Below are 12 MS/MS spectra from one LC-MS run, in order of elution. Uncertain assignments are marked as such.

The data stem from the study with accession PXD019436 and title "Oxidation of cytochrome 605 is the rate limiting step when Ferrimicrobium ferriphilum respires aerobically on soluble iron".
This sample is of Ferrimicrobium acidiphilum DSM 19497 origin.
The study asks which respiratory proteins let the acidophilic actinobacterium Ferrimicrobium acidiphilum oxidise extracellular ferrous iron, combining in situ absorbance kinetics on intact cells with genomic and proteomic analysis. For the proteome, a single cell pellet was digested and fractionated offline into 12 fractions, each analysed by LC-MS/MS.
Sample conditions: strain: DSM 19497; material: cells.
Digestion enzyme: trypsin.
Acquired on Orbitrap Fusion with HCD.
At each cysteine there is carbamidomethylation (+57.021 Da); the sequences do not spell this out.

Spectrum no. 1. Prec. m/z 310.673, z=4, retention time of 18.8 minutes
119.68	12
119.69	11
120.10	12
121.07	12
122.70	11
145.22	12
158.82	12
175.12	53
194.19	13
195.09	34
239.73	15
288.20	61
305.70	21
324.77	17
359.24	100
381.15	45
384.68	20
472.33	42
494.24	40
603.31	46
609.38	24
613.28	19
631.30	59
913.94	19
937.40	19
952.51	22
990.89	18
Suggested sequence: HGEGLHHIALR
Match confidence: 99%
Competing matches: -
Modifications: none
Chemical formula: C54H86N20O14
Peaks accounted for:
  175.12 y1
  195.09 b2
  288.20 y2
  359.24 y3
  381.15 b4
  384.68 b7++
  472.33 y4
  494.24 b5
  603.31 a6
  609.38 y5
  613.28 b6-H2O
  631.30 b6

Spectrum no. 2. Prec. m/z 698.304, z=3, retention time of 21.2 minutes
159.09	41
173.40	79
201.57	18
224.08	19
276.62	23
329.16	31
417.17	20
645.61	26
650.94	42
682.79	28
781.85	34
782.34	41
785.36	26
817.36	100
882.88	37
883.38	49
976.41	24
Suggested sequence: AAWMAAQGHSFSHGEGSM[+15.9949]SK
Match confidence: 60%
Competing matches: -
Peaks accounted for:
  159.09 W immonium
  329.16 b3
  650.94 y18+++
  781.85 y15++
  785.36 y16-CH4SO++
  817.36 y16++
  882.88 y17++
  883.38 y17++ 13C

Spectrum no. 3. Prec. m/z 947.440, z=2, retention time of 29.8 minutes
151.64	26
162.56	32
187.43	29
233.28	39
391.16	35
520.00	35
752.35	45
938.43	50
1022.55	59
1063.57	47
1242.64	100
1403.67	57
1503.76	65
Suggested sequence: TSMATCGYETIKEFQK
Match confidence: 60%
Competing matches: -
Peaks accounted for:
  391.16 b4
  752.35 y12++
  938.43 p-H2O++
  1022.55 y8
  1242.64 y10

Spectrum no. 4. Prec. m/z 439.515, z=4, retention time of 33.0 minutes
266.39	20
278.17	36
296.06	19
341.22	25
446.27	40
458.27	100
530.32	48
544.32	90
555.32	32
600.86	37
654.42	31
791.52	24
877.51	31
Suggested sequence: RVVGQLSHPLLPPSVR
Match confidence: 90%
Competing matches: -
Modifications: none
Chemical formula: C79H135N25O20
Peaks accounted for:
  278.17 y5++
  458.27 y4
  544.32 b10++
  555.32 y5
  600.86 b11++
  877.51 b8

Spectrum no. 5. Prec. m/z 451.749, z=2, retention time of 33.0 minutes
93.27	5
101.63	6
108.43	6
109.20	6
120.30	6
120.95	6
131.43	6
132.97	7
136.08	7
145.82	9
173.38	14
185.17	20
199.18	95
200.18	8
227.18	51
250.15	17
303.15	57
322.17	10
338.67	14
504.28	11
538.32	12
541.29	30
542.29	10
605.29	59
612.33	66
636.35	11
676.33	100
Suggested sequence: LIAPWM[+15.9949]R
Match confidence: 75%
Competing matches: -
Peaks accounted for:
  199.18 a2
  200.18 a2 13C
  227.18 b2
  303.15 y4++
  338.67 y5++
  541.29 y4-CH4SO
  605.29 y4
  612.33 y5-CH4SO
  676.33 y5

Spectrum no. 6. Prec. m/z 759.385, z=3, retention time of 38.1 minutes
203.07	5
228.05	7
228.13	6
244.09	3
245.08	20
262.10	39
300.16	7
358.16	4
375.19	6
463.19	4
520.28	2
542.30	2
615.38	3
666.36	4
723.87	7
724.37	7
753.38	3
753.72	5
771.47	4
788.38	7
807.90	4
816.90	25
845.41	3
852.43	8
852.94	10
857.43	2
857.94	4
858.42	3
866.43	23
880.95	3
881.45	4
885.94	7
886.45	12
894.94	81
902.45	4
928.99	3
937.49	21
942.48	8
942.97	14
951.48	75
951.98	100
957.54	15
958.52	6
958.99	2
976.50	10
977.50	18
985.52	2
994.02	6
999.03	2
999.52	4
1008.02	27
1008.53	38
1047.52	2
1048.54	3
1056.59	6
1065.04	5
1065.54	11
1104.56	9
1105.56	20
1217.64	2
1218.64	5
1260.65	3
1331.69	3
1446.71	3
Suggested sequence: KLYDELRDNLADEGVGLINE
Match confidence: 99%
Competing matches: -
Modifications: none
Chemical formula: C98H158N26O36
Peaks accounted for:
  228.13 int. NL
  244.09 y2-H2O
  245.08 y2-NH3
  262.10 y2
  358.16 y3-NH3
  375.19 y3
  520.28 b4
  666.36 b11++
  723.87 b12++
  724.37 b12++ 13C
  753.38 p-H2O+++
  753.72 p-NH3+++
  788.38 b13++
  807.90 b14-H2O++
  816.90 b14++
  857.43 b15-H2O++
  857.94 b15-H2O++ 13C
  866.43 b15++
  885.94 b16-H2O++
  894.94 b16++
  942.48 b17-H2O++
  942.97 b17-NH3++
  951.48 b17++
  951.98 b17++ 13C
  999.03 b18-H2O++
  999.52 b18-NH3++
  1008.02 b18++
  1008.53 b18++ 13C
  1065.04 b19++
  1065.54 b19++ 13C
  1260.65 b10
  1331.69 b11
  1446.71 b12
Further peaks fit a co-eluting peptide: ADILGAPVFEEVEK, charge 2, m/z 758.90; its peaks: b3 300.16, y8 976.50, y10 1104.56, y11 1217.64

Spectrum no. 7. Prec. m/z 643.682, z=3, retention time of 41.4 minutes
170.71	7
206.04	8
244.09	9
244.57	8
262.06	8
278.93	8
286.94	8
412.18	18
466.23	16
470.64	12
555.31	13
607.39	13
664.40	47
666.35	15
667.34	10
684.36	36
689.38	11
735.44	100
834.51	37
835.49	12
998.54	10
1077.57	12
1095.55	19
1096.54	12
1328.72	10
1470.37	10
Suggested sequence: QALELEPANEVAGYLLAK
Match confidence: 90%
Competing matches: -
Modifications: none
Chemical formula: C87H141N21O28
Peaks accounted for:
  244.09 int. NE
  412.18 int. EPAN
  555.31 b5
  607.39 y5
  664.40 y6
  666.35 b6-H2O
  667.34 b6-NH3
  684.36 b6
  735.44 y7
  834.51 y8
  1095.55 b10

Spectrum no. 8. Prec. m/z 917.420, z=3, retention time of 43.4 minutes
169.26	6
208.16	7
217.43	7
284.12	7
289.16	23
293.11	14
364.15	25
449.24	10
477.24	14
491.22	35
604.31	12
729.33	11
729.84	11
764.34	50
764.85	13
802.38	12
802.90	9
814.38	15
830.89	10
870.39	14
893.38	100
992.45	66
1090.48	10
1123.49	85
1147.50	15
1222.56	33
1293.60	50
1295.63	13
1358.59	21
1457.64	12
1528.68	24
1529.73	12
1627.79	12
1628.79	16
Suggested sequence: YEAITYEGYGPGGVAVMVECLSDNR
Match confidence: 99%
Competing matches: -
Modifications: only the fixed ones
Chemical formula: C119H180N30O41S2
Peaks accounted for:
  289.16 y2
  293.11 b2
  364.15 b3
  477.24 b4
  491.22 y4
  604.31 y5
  764.34 y6
  802.38 y15++
  830.89 y16++
  870.39 b7
  893.38 y7
  992.45 y8
  1090.48 b9
  1123.49 y9
  1147.50 b10
  1222.56 y10
  1293.60 y11
  1358.59 b13
  1627.79 b16
  1628.79 b16 13C

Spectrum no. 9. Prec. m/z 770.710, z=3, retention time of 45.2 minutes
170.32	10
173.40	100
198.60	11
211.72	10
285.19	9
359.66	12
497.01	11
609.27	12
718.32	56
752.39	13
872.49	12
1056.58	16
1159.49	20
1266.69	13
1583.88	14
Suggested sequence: AAGLPIVMGLEVDYYPEAMDR
Match confidence: 60%
Competing matches: -
Peaks accounted for:
  359.66 y6++
  718.32 y6
  1159.49 y9
  1266.69 b13

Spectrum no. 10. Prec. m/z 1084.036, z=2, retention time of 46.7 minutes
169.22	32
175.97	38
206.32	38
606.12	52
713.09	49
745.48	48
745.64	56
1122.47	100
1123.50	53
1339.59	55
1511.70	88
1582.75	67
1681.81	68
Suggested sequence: SLDAVVAYLIDEEGTESEVK
Match confidence: 60%
Competing matches: -
Peaks accounted for:
  1122.47 y10
  1511.70 y13
  1582.75 y14
  1681.81 y15

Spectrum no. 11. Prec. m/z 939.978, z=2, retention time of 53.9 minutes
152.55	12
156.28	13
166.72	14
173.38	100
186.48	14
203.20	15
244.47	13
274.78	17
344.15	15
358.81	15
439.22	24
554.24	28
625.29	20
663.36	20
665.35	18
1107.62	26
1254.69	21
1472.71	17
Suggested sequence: [-17.0265]-QVDLDAFSNKIEEFLK
Match confidence: 90%
Competing matches: -
Modifications: cyclisation to pyroglutamate on the N-terminus
Chemical formula: C86H131N19O28
Peaks accounted for:
  344.15 int. DLD
  439.22 b4
  554.24 b5
  625.29 b6
  663.36 y11++
  665.35 y5
  1107.62 y9
  1254.69 y10
  1472.71 b13

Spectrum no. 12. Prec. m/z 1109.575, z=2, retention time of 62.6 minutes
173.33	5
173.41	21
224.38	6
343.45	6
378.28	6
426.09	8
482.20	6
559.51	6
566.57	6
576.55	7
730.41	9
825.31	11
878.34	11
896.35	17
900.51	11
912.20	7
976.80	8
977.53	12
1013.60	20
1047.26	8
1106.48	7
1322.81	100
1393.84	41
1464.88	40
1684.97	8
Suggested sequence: GM[+15.9949]VDDGYAAPLVIAVIEELAR
Match confidence: 90%
Competing matches: -
Modifications: oxidation on M2
Chemical formula: C98H160N24O32S
Peaks accounted for:
  730.41 y6
  825.31 b8
  878.34 b9-H2O
  896.35 b9
  900.51 y8
  1013.60 y9
  1106.48 b11
  1322.81 y12
  1393.84 y13
  1464.88 y14
  1684.97 y16